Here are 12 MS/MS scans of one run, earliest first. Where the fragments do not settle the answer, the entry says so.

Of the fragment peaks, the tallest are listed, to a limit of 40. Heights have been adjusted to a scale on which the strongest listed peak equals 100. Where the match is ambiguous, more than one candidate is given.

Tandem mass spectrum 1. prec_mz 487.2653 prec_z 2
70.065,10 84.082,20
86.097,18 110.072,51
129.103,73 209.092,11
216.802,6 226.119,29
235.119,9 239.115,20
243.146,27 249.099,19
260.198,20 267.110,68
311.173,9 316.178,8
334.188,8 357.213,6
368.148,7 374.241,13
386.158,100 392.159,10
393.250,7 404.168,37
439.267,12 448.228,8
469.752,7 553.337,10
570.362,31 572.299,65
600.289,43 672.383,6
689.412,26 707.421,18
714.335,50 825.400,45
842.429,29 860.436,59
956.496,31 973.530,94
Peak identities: y2 (260.198), y3 (374.241), y5 (570.362), y6 (707.421), b2 (267.110), b3 (404.168), b5 (600.289), b6 (714.335), b7 (842.429), y3-NH3 (357.213), y5-NH3 (553.337), b2-H2O (249.099), b3-H2O (386.158), b7-NH3 (825.400), a2 (239.115), a5 (572.299), parent (973.530), int(HP) (235.119), int(NK) (243.146), int(PVN) (311.173), int(HPV) (334.188), int(PVNK) (439.267), int(HPVN) (448.228), immonium P (70.065), immonium K-NH3 (84.082), immonium L/I (86.097), immonium H (110.072)
Sequences that fit: {"HEHPVNKI": "confident"}
Bonds covered: 5 of 7 | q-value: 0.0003 | Observed mass: 972.516 Da | Order not shown by the fragments: H1-E2, P4-V5

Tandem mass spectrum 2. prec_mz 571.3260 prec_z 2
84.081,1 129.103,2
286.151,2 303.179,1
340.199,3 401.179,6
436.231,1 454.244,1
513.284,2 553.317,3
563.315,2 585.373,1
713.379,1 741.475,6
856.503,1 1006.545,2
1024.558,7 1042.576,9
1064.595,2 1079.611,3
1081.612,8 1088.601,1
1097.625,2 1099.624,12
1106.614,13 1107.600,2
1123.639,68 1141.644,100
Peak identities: y5 (585.373), y6 (741.475), y7 (856.503), b2 (286.151), b3 (401.179), b5 (713.379), b8 (1024.558), parent (1141.644)
Sequences that fit: {"REDRRPITV": "fairly confident"}
Bonds covered: 5 of 8 | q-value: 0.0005 | Observed mass: 1140.637 Da | Order not shown by the fragments: R1-E2, P6-T8

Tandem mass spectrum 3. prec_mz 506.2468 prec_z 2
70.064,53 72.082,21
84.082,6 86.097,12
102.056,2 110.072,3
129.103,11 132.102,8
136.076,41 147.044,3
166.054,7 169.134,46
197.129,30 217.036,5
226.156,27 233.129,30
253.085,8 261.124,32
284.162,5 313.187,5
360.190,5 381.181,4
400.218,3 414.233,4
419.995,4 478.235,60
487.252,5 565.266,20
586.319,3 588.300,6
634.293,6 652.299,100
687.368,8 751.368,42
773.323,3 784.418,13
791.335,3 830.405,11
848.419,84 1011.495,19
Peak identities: y1 (166.054), y2 (253.085), y3 (381.181), y4 (478.235), y5 (565.266), y6 (652.299), y7 (751.368), y8 (848.419), b2 (261.124), b3 (360.190), y1-CH4SO (102.056), y4-CH4SO (414.233), y6-CH4SO (588.300), y6-H2O (634.293), y7-CH4SO (687.368), y8-CH4SO (784.418), y8-H2O (830.405), a2 (233.129), int(PV-CO) (169.134), int(PV) (197.129), int(PK) (226.156), int(PVS) (284.162), int(SPK) (313.187), int(SSPK) (400.218), immonium P (70.064), immonium V (72.082), immonium K-NH3 (84.082), immonium Y (136.076)
Sequences that fit: {"YPVSSPKSM[+15.9949]": "confident"}
Bonds covered: 8 of 8 | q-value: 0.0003 | Observed mass: 1010.479 Da | Order not shown by the fragments: none

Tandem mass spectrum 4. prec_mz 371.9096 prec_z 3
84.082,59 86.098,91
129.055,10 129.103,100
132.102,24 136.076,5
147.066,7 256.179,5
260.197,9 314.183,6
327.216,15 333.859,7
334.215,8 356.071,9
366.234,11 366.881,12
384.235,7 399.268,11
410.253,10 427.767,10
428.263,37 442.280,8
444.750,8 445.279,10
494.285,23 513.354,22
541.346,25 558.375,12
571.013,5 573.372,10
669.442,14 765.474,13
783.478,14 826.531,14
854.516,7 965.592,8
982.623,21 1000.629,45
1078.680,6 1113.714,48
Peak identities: y1 (132.102), y2 (260.197), y4 (445.279), y5 (573.372), b2 (256.179), b3 (327.216), b4 (428.263), b5 (541.346), b6 (669.442), b7 (783.478), b8 (854.516), b8 2+ (427.767), b9 (982.623), b4-H2O (410.253), b7-H2O (765.474), b9-NH3 (965.592), a5 (513.354), a8 (826.531), parent-NH3 3+ (366.234), parent (1113.714), int(KNA) (314.183), int(KNAK) (442.280), immonium K-NH3 (84.082), immonium L/I (86.098)
Sequences that fit: {"RVATLKNAKL": "confident"}
Bonds covered: 8 of 9 | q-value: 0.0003 | Observed mass: 1112.707 Da | Order not shown by the fragments: R1-V2

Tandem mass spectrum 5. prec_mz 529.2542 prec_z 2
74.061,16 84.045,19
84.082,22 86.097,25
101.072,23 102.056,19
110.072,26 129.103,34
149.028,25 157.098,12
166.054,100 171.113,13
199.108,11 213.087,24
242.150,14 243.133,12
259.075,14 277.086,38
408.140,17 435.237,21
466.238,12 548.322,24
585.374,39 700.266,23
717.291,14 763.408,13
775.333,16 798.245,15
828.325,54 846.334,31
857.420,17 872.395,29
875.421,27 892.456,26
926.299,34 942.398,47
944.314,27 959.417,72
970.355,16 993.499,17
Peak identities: y1 (166.054), b2 (199.108), b4 (435.237), b5 (548.322), b7 (763.408), b8 (892.456), y2-H2O (277.086), b8-NH3 (875.421), a1 (74.061), a2 (171.113), immonium E-H2O (84.045), immonium L/I (86.097), immonium E (102.056), immonium H (110.072)
Sequences that fit: {"TPVHLTNEM[+15.9949]": "confident"}
Bonds covered: 5 of 8 | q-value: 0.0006 | Observed mass: 1056.494 Da | Order not shown by the fragments: T1-P2, V3-H4, T6-N7

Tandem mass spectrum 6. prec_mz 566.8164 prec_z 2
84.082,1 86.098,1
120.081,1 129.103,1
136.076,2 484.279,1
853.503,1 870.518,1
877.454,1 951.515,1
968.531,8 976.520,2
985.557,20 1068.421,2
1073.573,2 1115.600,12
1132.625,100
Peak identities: y7 (877.454), y8 (976.520), b7 (853.503), b8 2+ (484.279), parent (1132.625), immonium F (120.081)
Sequences that fit: {"RVVNVRENF": "fairly confident"}
Bonds covered: 4 of 8 | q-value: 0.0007 | Observed mass: 1131.618 Da | Order not shown by the fragments: V3-E7

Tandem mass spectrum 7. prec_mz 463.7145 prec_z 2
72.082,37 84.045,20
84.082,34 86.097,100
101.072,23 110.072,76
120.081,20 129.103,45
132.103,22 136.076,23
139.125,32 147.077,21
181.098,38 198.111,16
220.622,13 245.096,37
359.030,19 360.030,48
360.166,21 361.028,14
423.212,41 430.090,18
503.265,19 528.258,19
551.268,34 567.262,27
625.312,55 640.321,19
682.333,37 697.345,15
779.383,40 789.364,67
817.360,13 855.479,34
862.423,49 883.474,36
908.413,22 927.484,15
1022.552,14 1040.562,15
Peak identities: y3 (360.166), y5 (528.258), y6 (625.312), y7 (682.333), y8 (779.383), b2 (245.096), b6 (567.262), b2-CH4SO (181.098), b6-CH4SO (503.265), b7-CH4SO (640.321), b8-CH4SO (697.345), immonium H (110.072), immonium F (120.081)
Sequences that fit: {"M[+15.9949]PGPPAHGF": "confident"}
Bonds covered: 5 of 8 | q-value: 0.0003 | Observed mass: 925.414 Da | Order not shown by the fragments: P5-A6, H7-F9
Likely also present: REHQFTKIDTI/3 at m/z 463.25, with y1 (132.103), b3 (423.212), b4 (551.268), b7 (927.484), b8 (1040.562)

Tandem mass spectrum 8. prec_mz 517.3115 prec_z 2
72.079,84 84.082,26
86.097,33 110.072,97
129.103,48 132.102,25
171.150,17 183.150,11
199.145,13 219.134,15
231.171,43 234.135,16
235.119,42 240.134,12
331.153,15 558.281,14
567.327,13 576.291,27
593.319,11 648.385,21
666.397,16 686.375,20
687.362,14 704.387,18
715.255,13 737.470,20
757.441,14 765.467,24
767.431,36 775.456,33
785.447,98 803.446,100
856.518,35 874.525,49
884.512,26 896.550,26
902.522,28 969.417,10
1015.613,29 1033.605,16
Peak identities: y1 (132.102), y2 (231.171), y8 (896.550), b2 (235.119), b5 (576.291), b6 (704.387), b7 (803.446), b8 (902.522), b3-H2O (331.153), b5-H2O (558.281), b6-H2O (686.375), b6-NH3 (687.362), b7-H2O (785.447), b8-H2O (884.512), a7 (775.456), a8 (874.525), int(VV-CO) (171.150), int(VV) (199.145), int(PNVQK) (567.327), int(PNVQKV) (666.397), immonium V (72.079), immonium K-NH3 (84.082), immonium L/I (86.097), immonium H (110.072)
Sequences that fit: {"HPNVQKVVL": "confident"}
Bonds covered: 6 of 8 | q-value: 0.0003 | Observed mass: 1032.608 Da | Order not shown by the fragments: N3-Q5

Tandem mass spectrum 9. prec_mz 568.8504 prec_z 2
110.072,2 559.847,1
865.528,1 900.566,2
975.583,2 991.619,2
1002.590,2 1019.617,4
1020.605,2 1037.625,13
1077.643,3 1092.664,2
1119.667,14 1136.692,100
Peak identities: b8 (1019.617), b7-NH3 (865.528), b8-NH3 (1002.590), a8 (991.619), parent-H2O 2+ (559.847), parent (1136.692), immonium H (110.072)
Sequences that fit: {"RELLRLTHV": "tentative"}
Observed mass: 1135.686 Da

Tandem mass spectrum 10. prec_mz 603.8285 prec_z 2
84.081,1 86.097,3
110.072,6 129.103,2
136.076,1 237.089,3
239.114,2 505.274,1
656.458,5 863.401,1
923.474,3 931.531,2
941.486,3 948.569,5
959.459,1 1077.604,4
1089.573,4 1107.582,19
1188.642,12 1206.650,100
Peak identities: y5 (656.458), y7 (948.569), y8 (1077.604), b6 (863.401), b8 (1089.573), y7-NH3 (931.531), b7-NH3 (959.459), parent (1206.650), immonium L/I (86.097), immonium Y (136.076)
Sequences that fit: {"EEYERRLLV": "fairly confident"}
Bonds covered: 5 of 8 | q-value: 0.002 | Observed mass: 1205.642 Da | Order not shown by the fragments: Y3-E4

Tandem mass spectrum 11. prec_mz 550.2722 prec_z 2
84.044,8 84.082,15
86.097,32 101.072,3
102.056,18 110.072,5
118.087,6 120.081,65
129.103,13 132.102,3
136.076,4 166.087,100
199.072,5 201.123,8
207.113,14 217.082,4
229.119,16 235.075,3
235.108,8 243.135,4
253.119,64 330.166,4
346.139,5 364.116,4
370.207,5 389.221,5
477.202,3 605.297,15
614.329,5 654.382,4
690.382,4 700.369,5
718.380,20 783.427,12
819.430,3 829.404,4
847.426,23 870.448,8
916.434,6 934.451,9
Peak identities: y1 (166.087), y2 (253.119), b3 (389.221), b5 (605.297), b6 (718.380), b7 (847.426), b8 (934.451), y2-H2O (235.108), b6-CH4SO (654.382), b6-H2O (700.369), b7-CH4SO (783.427), b7-H2O (829.404), b8-H2O (916.434), a6 (690.382), a7 (819.430), int(SE-H2O) (199.072), int(SE) (217.082), int(M[+15.9949]S) (235.075), int(EL) (243.135), int(SEL) (330.166), int(M[+15.9949]SE) (364.116), int(LM[+15.9949]SE) (477.202), immonium E-H2O (84.044), immonium K-NH3 (84.082), immonium L/I (86.097), immonium E (102.056), immonium F (120.081)
Sequences that fit: {"KLM[+15.9949]SELESF": "fairly confident", "DIM[+15.9949]KTLESF": "doubtful"}
Different peptides fit this precursor.
Bonds covered: 5 of 8 | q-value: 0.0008 | Observed mass: 1098.530 Da | Order not shown by the fragments: K1-M3, S4-E5

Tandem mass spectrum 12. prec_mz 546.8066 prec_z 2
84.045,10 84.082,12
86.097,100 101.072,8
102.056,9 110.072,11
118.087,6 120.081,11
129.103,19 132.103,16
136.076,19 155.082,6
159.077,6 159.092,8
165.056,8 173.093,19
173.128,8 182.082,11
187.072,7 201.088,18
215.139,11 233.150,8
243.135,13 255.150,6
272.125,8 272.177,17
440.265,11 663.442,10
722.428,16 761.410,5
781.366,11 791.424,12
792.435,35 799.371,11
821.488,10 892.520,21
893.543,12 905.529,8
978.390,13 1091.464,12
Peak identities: y1 (132.103), y2 (233.150), y6 (722.428), y7 (821.488), y8 (892.520), b2 (201.088), b3 (272.125), y2-H2O (215.139), a2 (173.093), immonium E-H2O (84.045), immonium L/I (86.097), immonium E (102.056), immonium Y (136.076)
Sequences that fit: {"AEAVYRAVTI": "confident"}
Bonds covered: 5 of 9 | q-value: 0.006 | Observed mass: 1091.599 Da | Order not shown by the fragments: A1-E2, Y5-V8

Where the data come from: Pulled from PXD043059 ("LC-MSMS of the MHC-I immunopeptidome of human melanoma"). Species sampled: Homo sapiens. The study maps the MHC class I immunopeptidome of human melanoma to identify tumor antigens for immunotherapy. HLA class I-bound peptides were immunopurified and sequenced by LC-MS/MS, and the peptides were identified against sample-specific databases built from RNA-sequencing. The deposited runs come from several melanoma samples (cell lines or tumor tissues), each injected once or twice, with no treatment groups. Experimental condition: extract: MHC class I immunoprecipitated peptides. These are peptides measured without any protease digest. Instrument for these spectra: orbitrap.